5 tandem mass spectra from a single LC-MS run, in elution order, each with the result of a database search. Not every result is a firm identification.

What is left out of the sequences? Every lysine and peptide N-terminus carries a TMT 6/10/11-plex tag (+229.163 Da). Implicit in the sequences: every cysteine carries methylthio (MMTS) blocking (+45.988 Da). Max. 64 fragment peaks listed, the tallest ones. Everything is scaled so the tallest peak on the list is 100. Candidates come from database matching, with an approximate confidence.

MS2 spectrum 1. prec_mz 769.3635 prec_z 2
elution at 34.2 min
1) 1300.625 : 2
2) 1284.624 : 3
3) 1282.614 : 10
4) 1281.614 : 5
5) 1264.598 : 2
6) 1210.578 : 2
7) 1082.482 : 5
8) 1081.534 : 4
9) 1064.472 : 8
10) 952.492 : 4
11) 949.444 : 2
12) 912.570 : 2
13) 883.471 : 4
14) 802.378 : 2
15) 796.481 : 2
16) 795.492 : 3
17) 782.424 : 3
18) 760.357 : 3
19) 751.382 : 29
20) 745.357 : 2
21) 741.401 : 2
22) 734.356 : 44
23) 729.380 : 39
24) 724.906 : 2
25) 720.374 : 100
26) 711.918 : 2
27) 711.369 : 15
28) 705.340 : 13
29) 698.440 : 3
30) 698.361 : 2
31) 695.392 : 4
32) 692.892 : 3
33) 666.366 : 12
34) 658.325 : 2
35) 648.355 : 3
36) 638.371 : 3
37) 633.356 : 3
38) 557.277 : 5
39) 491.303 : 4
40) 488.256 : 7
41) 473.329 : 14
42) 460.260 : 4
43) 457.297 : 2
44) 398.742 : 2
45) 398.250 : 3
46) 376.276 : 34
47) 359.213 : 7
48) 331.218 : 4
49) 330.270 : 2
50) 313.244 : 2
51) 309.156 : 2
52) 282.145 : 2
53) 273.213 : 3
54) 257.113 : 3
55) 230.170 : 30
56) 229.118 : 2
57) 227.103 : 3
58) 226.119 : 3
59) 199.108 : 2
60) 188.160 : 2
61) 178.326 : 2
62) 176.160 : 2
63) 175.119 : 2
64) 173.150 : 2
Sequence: EES[Phospho]TSGFDK
Certainty: firm, 98%
Molecular formula: C57[13C]8H103N12[15N]2O26P; Theoretical neutral mass: 1536.7115 Da; Precursor error: +0.6 ppm; Explained intensity: 47%; Source protein: Thyroid hormone receptor-associated protein 3 (Thrap3, Q569Z6); Protein positions: 800-808; Measured neutral mass: 1536.712 Da
Peak annotations:
1) 1300.625 : 2 = ?
2) 1284.624 : 3 = ?
3) 1282.614 : 10 = ?
4) 1281.614 : 5 = ?
5) 1264.598 : 2 = ?
6) 1210.578 : 2 = ?
7) 1082.482 : 5 = ?
8) 1081.534 : 4 = y8-H3PO4+
9) 1064.472 : 8 = b8-H3PO4+
10) 952.492 : 4 = y7-H3PO4+
11) 949.444 : 2 = b7-H3PO4+
12) 912.570 : 2 = ?
13) 883.471 : 4 = y6+
14) 802.378 : 2 = b6-H3PO4+
15) 796.481 : 2 = ?
16) 795.492 : 3 = ?
17) 782.424 : 3 = y5+
18) 760.357 : 3 = p-H2O++
19) 751.382 : 29 = ?
20) 745.357 : 2 = b5-H3PO4+
21) 741.401 : 2 = ?
22) 734.356 : 44 = ?
23) 729.380 : 39 = ?
24) 724.906 : 2 = ?
25) 720.374 : 100 = p-H3PO4++
26) 711.918 : 2 = ?
27) 711.369 : 15 = ?
28) 705.340 : 13 = ?
29) 698.440 : 3 = ?
30) 698.361 : 2 = ?
31) 695.392 : 4 = y4+
32) 692.892 : 3 = ?
33) 666.366 : 12 = ?
34) 658.325 : 2 = b4-H3PO4+
35) 648.355 : 3 = ?
36) 638.371 : 3 = y3+
37) 633.356 : 3 = ?
38) 557.277 : 5 = b3-H3PO4+
39) 491.303 : 4 = y2+
40) 488.256 : 7 = b2+
41) 473.329 : 14 = ?
42) 460.260 : 4 = a2+
43) 457.297 : 2 = ?
44) 398.742 : 2 = ?
45) 398.250 : 3 = ?
46) 376.276 : 34 = y1+
47) 359.213 : 7 = b1+
48) 331.218 : 4 = a1+
49) 330.270 : 2 = ?
50) 313.244 : 2 = ?
51) 309.156 : 2 = ?
52) 282.145 : 2 = ?
53) 273.213 : 3 = ?
54) 257.113 : 3 = ?
55) 230.170 : 30 = tag ion
56) 229.118 : 2 = ?
57) 227.103 : 3 = ?
58) 226.119 : 3 = ?
59) 199.108 : 2 = ?
60) 188.160 : 2 = ?
61) 178.326 : 2 = ?
62) 176.160 : 2 = ?
63) 175.119 : 2 = ?
64) 173.150 : 2 = ?

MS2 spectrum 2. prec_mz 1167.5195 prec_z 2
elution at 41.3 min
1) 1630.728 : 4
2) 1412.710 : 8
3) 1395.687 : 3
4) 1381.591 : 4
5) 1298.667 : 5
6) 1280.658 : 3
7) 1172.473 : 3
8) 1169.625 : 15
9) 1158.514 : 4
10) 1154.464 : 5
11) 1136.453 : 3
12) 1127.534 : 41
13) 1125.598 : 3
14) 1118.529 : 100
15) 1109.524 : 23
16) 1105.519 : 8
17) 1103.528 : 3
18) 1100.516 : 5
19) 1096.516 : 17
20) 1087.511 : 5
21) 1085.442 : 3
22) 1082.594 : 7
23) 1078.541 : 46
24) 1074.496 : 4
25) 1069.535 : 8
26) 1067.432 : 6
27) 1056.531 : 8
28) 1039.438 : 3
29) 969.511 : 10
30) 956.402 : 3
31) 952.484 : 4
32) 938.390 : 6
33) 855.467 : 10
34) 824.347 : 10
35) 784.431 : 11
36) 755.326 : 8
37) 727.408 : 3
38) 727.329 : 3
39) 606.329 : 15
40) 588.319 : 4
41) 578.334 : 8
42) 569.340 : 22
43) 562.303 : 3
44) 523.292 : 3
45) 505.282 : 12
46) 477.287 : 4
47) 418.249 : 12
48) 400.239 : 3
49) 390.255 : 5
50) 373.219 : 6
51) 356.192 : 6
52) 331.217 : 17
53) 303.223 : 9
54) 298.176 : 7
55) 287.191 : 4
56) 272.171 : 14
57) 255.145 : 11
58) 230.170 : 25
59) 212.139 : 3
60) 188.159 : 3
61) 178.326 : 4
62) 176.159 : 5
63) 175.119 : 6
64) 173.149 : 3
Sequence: TSSTCS[Phospho]NESLNAGGTPVTPR
Certainty: firm, 99%
Molecular formula: C87[13C]4H154N26[15N]O38PS2; Theoretical neutral mass: 2333.0232 Da; Precursor error: +0.5 ppm; Explained intensity: 66%; Source protein: TBC1 domain family member 4 (Tbc1d4, Q8BYJ6); Protein positions: 756-775; Measured neutral mass: 2333.024 Da
Peak annotations:
1) 1630.728 : 4 = y16-H3PO4+
2) 1412.710 : 8 = y14+
3) 1395.687 : 3 = y14-NH3+
4) 1381.591 : 4 = b11-H3PO4+
5) 1298.667 : 5 = y13+
6) 1280.658 : 3 = y13-H2O+
7) 1172.473 : 3 = ?
8) 1169.625 : 15 = y12+
9) 1158.514 : 4 = p-H2O++
10) 1154.464 : 5 = b9-H3PO4+
11) 1136.453 : 3 = ?
12) 1127.534 : 41 = ?
13) 1125.598 : 3 = ?
14) 1118.529 : 100 = p-H3PO4++
15) 1109.524 : 23 = ?
16) 1105.519 : 8 = ?
17) 1103.528 : 3 = ?
18) 1100.516 : 5 = ?
19) 1096.516 : 17 = ?
20) 1087.511 : 5 = ?
21) 1085.442 : 3 = ?
22) 1082.594 : 7 = y11+
23) 1078.541 : 46 = ?
24) 1074.496 : 4 = ?
25) 1069.535 : 8 = ?
26) 1067.432 : 6 = b8-H3PO4+
27) 1056.531 : 8 = ?
28) 1039.438 : 3 = ?
29) 969.511 : 10 = y10+
30) 956.402 : 3 = ?
31) 952.484 : 4 = y10-NH3+
32) 938.390 : 6 = b7-H3PO4+
33) 855.467 : 10 = y9+
34) 824.347 : 10 = b6-H3PO4+
35) 784.431 : 11 = y8+
36) 755.326 : 8 = b5+
37) 727.408 : 3 = y7+
38) 727.329 : 3 = a5+
39) 606.329 : 15 = b4+
40) 588.319 : 4 = b4-H2O+
41) 578.334 : 8 = a4+
42) 569.340 : 22 = y5+
43) 562.303 : 3 = ?
44) 523.292 : 3 = ?
45) 505.282 : 12 = b3+
46) 477.287 : 4 = a3+
47) 418.249 : 12 = b2+
48) 400.239 : 3 = b2-H2O+
49) 390.255 : 5 = a2+
50) 373.219 : 6 = y3+
51) 356.192 : 6 = y3-NH3+
52) 331.217 : 17 = b1+
53) 303.223 : 9 = a1+
54) 298.176 : 7 = int. TPV
55) 287.191 : 4 = ?
56) 272.171 : 14 = y2+
57) 255.145 : 11 = y2-NH3+
58) 230.170 : 25 = tag ion
59) 212.139 : 3 = ?
60) 188.159 : 3 = ?
61) 178.326 : 4 = ?
62) 176.159 : 5 = ?
63) 175.119 : 6 = y1+
64) 173.149 : 3 = ?

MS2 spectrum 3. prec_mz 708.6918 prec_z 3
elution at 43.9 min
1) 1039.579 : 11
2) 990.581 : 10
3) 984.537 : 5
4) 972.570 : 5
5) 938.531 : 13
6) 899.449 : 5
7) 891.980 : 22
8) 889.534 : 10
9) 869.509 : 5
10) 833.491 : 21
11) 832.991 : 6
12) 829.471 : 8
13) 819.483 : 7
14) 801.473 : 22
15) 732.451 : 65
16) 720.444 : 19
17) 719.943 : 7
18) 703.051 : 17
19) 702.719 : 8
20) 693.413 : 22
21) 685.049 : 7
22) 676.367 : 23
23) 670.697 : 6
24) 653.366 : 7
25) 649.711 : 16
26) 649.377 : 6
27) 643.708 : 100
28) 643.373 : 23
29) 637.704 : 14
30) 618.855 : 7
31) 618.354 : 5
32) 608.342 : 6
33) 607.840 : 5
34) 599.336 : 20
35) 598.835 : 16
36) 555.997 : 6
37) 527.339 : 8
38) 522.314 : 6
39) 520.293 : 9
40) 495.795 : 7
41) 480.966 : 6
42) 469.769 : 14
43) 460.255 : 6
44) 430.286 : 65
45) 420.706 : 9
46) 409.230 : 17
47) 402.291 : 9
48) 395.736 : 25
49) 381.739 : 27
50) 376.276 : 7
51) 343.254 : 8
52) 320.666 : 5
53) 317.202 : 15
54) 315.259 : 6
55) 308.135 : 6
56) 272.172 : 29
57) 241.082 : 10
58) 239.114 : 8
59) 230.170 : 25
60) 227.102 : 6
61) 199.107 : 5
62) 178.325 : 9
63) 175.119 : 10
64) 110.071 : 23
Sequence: SLPPS[Phospho]PVTHS[Phospho]PLLHPR
Certainty: firm, 99%
Molecular formula: C87[13C]4H149N24[15N]O29P2; Theoretical neutral mass: 2123.0533 Da; Precursor error: +0.1 ppm; Explained intensity: 43%; Source protein: Obscurin (Obscn, A2AAJ9); Protein positions: 7756-7771; Measured neutral mass: 2123.054 Da
Peak annotations:
1) 1039.579 : 11 = y9-H3PO4+
2) 990.581 : 10 = b8-H3PO4+
3) 984.537 : 5 = ?
4) 972.570 : 5 = ?
5) 938.531 : 13 = y8-H3PO4+
6) 899.449 : 5 = y7+
7) 891.980 : 22 = ?
8) 889.534 : 10 = b7-H3PO4+
9) 869.509 : 5 = ?
10) 833.491 : 21 = ?
11) 832.991 : 6 = ?
12) 829.471 : 8 = ?
13) 819.483 : 7 = ?
14) 801.473 : 22 = y7-H3PO4+
15) 732.451 : 65 = y6+
16) 720.444 : 19 = ?
17) 719.943 : 7 = ?
18) 703.051 : 17 = ?
19) 702.719 : 8 = ?
20) 693.413 : 22 = b5-H3PO4+
21) 685.049 : 7 = ?
22) 676.367 : 23 = ?
23) 670.697 : 6 = ?
24) 653.366 : 7 = ?
25) 649.711 : 16 = ?
26) 649.377 : 6 = ?
27) 643.708 : 100 = ?
28) 643.373 : 23 = ?
29) 637.704 : 14 = ?
30) 618.855 : 7 = y11-H3PO4++ 13C
31) 618.354 : 5 = y11-H3PO4++
32) 608.342 : 6 = ?
33) 607.840 : 5 = ?
34) 599.336 : 20 = ?
35) 598.835 : 16 = ?
36) 555.997 : 6 = ?
37) 527.339 : 8 = b3+
38) 522.314 : 6 = y4+
39) 520.293 : 9 = y9-H3PO4++
40) 495.795 : 7 = ?
41) 480.966 : 6 = ?
42) 469.769 : 14 = y8-H3PO4++
43) 460.255 : 6 = ?
44) 430.286 : 65 = b2+
45) 420.706 : 9 = ?
46) 409.230 : 17 = y3+
47) 402.291 : 9 = a2+
48) 395.736 : 25 = ?
49) 381.739 : 27 = ?
50) 376.276 : 7 = ?
51) 343.254 : 8 = ?
52) 320.666 : 5 = ?
53) 317.202 : 15 = b1+
54) 315.259 : 6 = ?
55) 308.135 : 6 = ?
56) 272.172 : 29 = y2+
57) 241.082 : 10 = ?
58) 239.114 : 8 = ?
59) 230.170 : 25 = tag ion
60) 227.102 : 6 = ?
61) 199.107 : 5 = ?
62) 178.325 : 9 = ?
63) 175.119 : 10 = y1+
64) 110.071 : 23 = H immonium

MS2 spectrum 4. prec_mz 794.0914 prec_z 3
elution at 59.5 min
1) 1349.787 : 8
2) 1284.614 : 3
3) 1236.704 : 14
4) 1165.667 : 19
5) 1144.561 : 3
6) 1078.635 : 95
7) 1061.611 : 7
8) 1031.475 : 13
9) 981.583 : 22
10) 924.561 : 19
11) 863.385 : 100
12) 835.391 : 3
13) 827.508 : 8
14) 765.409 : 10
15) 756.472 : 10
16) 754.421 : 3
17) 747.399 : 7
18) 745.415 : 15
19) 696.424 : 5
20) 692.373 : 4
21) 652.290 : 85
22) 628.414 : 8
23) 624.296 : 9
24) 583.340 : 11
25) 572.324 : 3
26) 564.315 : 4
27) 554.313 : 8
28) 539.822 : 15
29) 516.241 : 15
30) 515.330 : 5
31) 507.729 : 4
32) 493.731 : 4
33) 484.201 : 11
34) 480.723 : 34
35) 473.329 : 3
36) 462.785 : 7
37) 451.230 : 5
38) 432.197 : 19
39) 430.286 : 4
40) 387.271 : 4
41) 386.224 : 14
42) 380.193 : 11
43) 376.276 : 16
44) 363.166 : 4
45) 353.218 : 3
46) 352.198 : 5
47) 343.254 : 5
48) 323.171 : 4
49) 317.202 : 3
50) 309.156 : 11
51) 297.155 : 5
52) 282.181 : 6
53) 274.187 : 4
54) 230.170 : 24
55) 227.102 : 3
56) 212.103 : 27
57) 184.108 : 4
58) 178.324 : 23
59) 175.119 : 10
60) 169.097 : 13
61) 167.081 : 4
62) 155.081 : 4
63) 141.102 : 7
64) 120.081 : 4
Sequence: SS[Phospho]PAPNPALASPGPAQLQLVR
Certainty: firm, 98%
Molecular formula: C99[13C]4H172N28[15N]O33P; Theoretical neutral mass: 2379.2515 Da; Precursor error: +0.4 ppm; Explained intensity: 78%; Source protein: KN motif and ankyrin repeat domain-containing protein 3 (Kank3, Q9Z1P7); Protein positions: 166-186; Measured neutral mass: 2379.252 Da
Peak annotations:
1) 1349.787 : 8 = y13+
2) 1284.614 : 3 = b11-H2O+
3) 1236.704 : 14 = y12+
4) 1165.667 : 19 = y11+
5) 1144.561 : 3 = b9+
6) 1078.635 : 95 = y10+
7) 1061.611 : 7 = y10-NH3+
8) 1031.475 : 13 = b8+
9) 981.583 : 22 = y9+
10) 924.561 : 19 = y8+
11) 863.385 : 100 = b6+
12) 835.391 : 3 = a6+
13) 827.508 : 8 = y7+
14) 765.409 : 10 = b6-H3PO4+
15) 756.472 : 10 = y6+
16) 754.421 : 3 = ?
17) 747.399 : 7 = ?
18) 745.415 : 15 = ?
19) 696.424 : 5 = ?
20) 692.373 : 4 = ?
21) 652.290 : 85 = b4+
22) 628.414 : 8 = y5+
23) 624.296 : 9 = a4+
24) 583.340 : 11 = y11++
25) 572.324 : 3 = ?
26) 564.315 : 4 = int. PNPALA
27) 554.313 : 8 = b4-H3PO4+
28) 539.822 : 15 = y10++
29) 516.241 : 15 = ?
30) 515.330 : 5 = y4+
31) 507.729 : 4 = ?
32) 493.731 : 4 = ?
33) 484.201 : 11 = b2+
34) 480.723 : 34 = ?
35) 473.329 : 3 = ?
36) 462.785 : 7 = y8++
37) 451.230 : 5 = int. PGPAQ
38) 432.197 : 19 = ?
39) 430.286 : 4 = ?
40) 387.271 : 4 = y3+
41) 386.224 : 14 = b2-H3PO4+
42) 380.193 : 11 = int. PAPN
43) 376.276 : 16 = ?
44) 363.166 : 4 = ?
45) 353.218 : 3 = int. PALA
46) 352.198 : 5 = ?
47) 343.254 : 5 = ?
48) 323.171 : 4 = int. PGPA
49) 317.202 : 3 = b1+
50) 309.156 : 11 = int. PNP
51) 297.155 : 5 = int. PAQ
52) 282.181 : 6 = int. PAL
53) 274.187 : 4 = y2+
54) 230.170 : 24 = tag ion
55) 227.102 : 3 = ?
56) 212.103 : 27 = int. PN
57) 184.108 : 4 = int. PN-CO
58) 178.324 : 23 = ?
59) 175.119 : 10 = y1+
60) 169.097 : 13 = int. PA
61) 167.081 : 4 = ?
62) 155.081 : 4 = int. PG
63) 141.102 : 7 = int. PA-CO
64) 120.081 : 4 = ?

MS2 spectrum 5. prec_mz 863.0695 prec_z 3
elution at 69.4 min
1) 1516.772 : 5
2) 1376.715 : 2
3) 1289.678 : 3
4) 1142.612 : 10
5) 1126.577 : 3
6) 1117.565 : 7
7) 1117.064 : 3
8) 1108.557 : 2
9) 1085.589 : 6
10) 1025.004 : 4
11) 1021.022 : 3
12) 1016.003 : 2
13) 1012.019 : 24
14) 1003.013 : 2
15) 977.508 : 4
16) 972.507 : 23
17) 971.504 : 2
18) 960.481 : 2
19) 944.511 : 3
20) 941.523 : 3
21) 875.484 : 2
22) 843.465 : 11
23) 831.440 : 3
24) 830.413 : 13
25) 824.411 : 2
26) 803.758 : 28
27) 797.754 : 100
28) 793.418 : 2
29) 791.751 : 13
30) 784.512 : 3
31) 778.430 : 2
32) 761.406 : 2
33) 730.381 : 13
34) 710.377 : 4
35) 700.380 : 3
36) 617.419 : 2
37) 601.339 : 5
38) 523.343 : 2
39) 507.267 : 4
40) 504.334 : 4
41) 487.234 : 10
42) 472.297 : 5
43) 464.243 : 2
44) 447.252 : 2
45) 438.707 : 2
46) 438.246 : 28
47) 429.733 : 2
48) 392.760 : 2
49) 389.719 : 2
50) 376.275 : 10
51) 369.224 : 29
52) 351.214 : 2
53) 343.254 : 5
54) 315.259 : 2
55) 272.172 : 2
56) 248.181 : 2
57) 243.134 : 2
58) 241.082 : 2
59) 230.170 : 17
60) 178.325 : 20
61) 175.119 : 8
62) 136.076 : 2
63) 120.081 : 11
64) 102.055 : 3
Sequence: LEEELELGFSAS[Phospho]PPSRS[Phospho]PPR
Certainty: fair, 80%
Other contenders: LEEELELGFSAS[Phospho]PPS[Phospho]RSPPR, speculative, 15%
Localization is not certain.
Source protein: Titin (Ttn, A2ASS6); Protein positions: 33904-33923; Measured neutral mass: 2586.187 Da
Peak annotations (top candidate):
1) 1516.772 : 5 = b12-H3PO4+
2) 1376.715 : 2 = b10+
3) 1289.678 : 3 = b9+
4) 1142.612 : 10 = b8+
5) 1126.577 : 3 = ?
6) 1117.565 : 7 = ?
7) 1117.064 : 3 = ?
8) 1108.557 : 2 = ?
9) 1085.589 : 6 = b7+
10) 1025.004 : 4 = ?
11) 1021.022 : 3 = ?
12) 1016.003 : 2 = ?
13) 1012.019 : 24 = ?
14) 1003.013 : 2 = ?
15) 977.508 : 4 = b16-H3PO4++
16) 972.507 : 23 = b6+
17) 971.504 : 2 = ?
18) 960.481 : 2 = ?
19) 944.511 : 3 = a6+
20) 941.523 : 3 = ?
21) 875.484 : 2 = y8-H3PO4+
22) 843.465 : 11 = b5+
23) 831.440 : 3 = ?
24) 830.413 : 13 = p-H3PO4+++
25) 824.411 : 2 = ?
26) 803.758 : 28 = ?
27) 797.754 : 100 = ?
28) 793.418 : 2 = ?
29) 791.751 : 13 = ?
30) 784.512 : 3 = ?
31) 778.430 : 2 = y7-H3PO4+
32) 761.406 : 2 = ?
33) 730.381 : 13 = b4+
34) 710.377 : 4 = ?
35) 700.380 : 3 = ?
36) 617.419 : 2 = ?
37) 601.339 : 5 = b3+
38) 523.343 : 2 = ?
39) 507.267 : 4 = ?
40) 504.334 : 4 = ?
41) 487.234 : 10 = y8++
42) 472.297 : 5 = b2+
43) 464.243 : 2 = ?
44) 447.252 : 2 = ?
45) 438.707 : 2 = y7++
46) 438.246 : 28 = y4-H3PO4+
47) 429.733 : 2 = ?
48) 392.760 : 2 = ?
49) 389.719 : 2 = y7-H3PO4++
50) 376.275 : 10 = ?
51) 369.224 : 29 = y3+
52) 351.214 : 2 = y3-H2O+
53) 343.254 : 5 = b1+
54) 315.259 : 2 = a1+
55) 272.172 : 2 = y2+
56) 248.181 : 2 = ?
57) 243.134 : 2 = int. EL
58) 241.082 : 2 = ?
59) 230.170 : 17 = tag ion
60) 178.325 : 20 = ?
61) 175.119 : 8 = y1+
62) 136.076 : 2 = ?
63) 120.081 : 11 = F immonium
64) 102.055 : 3 = E immonium

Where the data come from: Sample from Mus musculus. Sample details: strain: C57BL/6J; material: quadriceps muscle; extract: TiO2 phosphopeptide enrichment (acetyl-lysine flow-through); sex: male; mixed groups: young, aged, aged + Corylin, pooled reference. The proteins underwent trypsin digestion. Measured on Orbitrap Fusion Lumos.